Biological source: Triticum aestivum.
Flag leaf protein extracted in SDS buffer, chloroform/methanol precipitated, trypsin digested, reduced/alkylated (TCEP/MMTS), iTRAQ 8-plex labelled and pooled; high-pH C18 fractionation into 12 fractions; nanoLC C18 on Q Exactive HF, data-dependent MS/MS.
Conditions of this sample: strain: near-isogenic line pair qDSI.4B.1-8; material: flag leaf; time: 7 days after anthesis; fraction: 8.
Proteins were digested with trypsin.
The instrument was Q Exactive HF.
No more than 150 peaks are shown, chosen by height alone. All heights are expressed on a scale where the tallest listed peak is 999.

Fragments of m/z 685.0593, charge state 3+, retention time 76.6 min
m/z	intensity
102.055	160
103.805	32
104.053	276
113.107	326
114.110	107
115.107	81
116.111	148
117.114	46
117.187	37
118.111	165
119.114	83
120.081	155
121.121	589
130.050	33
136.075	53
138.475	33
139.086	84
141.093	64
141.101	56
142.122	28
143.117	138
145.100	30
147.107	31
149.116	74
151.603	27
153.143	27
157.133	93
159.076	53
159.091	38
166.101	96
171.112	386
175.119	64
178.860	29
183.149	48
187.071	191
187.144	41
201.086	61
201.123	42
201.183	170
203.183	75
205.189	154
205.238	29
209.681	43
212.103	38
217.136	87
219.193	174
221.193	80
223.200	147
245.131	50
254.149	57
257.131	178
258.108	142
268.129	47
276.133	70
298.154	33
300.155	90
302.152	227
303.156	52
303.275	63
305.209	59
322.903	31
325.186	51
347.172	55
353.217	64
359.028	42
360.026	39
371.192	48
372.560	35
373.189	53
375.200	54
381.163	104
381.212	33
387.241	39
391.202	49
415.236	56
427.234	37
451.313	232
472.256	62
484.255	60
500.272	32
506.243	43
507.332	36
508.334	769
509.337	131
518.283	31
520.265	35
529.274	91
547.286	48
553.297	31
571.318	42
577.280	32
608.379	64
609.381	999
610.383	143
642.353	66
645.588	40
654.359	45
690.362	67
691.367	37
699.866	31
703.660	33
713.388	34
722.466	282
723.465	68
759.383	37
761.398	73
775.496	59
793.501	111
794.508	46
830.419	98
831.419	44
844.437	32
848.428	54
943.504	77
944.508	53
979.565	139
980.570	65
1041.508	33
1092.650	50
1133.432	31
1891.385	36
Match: VAMIGFAASILGEAITGK[+304.2054]
Est. probability: 0.99
Next best: nothing close
Molecular formula: C86[13C]7H157N22[15N]O26S; Precursor mass error: -1.7 ppm; Bonds covered: 14 of 17; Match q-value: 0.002; Observed mass: 2052.156 Da
Fragment assignments: y3 = 609.381 | y2 = 508.334 | reporter ion = 121.121 | b2 = 171.112 | reporter ion = 113.107 | y4 = 722.466 | immonium M = 104.053 | y1 = 451.313 | b3 = 302.152 | internal-GE = 187.071 | reporter ion = 118.111 | immonium E = 102.055 | reporter ion = 116.111 | y3 13C = 610.383 | internal-GEA = 258.108 | y7 = 979.565 | a2 = 143.117 | y2 13C = 509.337 | y5 = 793.501 | reporter ion = 114.110 | b9-18 = 830.419 | internal-LGE = 300.155 | internal-MI-28 = 217.136 | reporter ion = 119.114 | reporter ion = 115.107 | b10-18 = 943.504 | b8 = 761.398 | internal-GFA = 276.133 | y4 13C = 723.465 | b7 = 690.362 | y7 13C = 980.570 | b5 = 472.256 | internal-EA = 201.086 | tag ion = 305.209 | y5-18 = 775.496 | b4 = 415.236 | internal-GFAA = 347.172 | b9 = 848.428 | b10-18 13C = 944.508 | internal-AMIG = 373.189 | internal-AS = 159.076 | b3 13C = 303.156 | internal-MI = 245.131 | y8 = 1092.650 | internal-LGEA = 371.192 | reporter ion = 117.114 | y5 13C = 794.508 | b9-18 13C = 831.419 | internal-SI = 201.123 | a4 = 387.241 | b7 13C = 691.367